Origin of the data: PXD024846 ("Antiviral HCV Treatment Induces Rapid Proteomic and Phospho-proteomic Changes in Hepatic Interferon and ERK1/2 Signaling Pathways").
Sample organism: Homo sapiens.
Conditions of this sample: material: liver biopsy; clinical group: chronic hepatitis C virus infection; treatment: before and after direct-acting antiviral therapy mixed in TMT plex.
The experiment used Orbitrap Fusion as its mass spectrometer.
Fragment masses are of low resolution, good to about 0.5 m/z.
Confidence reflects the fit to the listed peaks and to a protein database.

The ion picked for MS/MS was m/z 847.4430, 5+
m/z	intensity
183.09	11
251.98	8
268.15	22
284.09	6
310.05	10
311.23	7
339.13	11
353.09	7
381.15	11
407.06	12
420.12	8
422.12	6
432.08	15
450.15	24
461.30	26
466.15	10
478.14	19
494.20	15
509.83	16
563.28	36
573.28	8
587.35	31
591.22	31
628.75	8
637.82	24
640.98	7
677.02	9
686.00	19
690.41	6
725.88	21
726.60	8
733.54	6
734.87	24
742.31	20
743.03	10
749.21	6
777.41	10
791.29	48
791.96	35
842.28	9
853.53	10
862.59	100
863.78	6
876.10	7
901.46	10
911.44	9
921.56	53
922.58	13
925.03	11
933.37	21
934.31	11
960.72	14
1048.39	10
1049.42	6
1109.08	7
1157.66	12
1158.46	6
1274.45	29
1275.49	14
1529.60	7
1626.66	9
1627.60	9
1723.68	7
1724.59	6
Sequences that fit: unknown
Neutral mass: 4232.179 Da